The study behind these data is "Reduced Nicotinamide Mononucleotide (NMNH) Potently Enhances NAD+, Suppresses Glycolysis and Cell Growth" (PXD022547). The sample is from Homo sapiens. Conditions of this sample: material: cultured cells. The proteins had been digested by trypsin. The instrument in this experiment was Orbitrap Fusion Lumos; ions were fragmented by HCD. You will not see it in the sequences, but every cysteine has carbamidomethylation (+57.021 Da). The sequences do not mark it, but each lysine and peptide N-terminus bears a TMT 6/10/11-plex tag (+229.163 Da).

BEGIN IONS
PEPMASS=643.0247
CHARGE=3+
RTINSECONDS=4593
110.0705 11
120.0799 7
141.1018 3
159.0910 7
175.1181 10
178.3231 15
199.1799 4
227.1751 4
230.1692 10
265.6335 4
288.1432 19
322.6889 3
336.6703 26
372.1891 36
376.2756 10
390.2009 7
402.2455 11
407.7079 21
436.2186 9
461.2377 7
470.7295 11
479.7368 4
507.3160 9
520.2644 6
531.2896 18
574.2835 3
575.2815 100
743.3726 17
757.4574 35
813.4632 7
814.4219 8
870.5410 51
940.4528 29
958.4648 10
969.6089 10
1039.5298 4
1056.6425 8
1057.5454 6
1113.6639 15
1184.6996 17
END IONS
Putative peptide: CANPAAGSVILLENLR (confidence 99%)
Modifications: only the fixed ones
Molecular formula: C80[13C]4H144N23[15N]O25S
Calculated mass: 1926.0560 Da
Precursor error: -1.9 ppm
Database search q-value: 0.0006
Termini: one end was not made by the enzyme
Fragment assignments:
y1	175.1181
int IL-CO	199.1799
int IL	227.1751
cleaved tag	230.1692
y5++	322.6889
b1	390.2009
y3	402.2455
b2	461.2377
y4	531.2896
b3	575.2815
b5	743.3726
y6	757.4574
y7	870.5410
b8-H2O	940.4528
b8	958.4648
y8	969.6089
b9-H2O	1039.5298
y9	1056.6425
y10	1113.6639
y11	1184.6996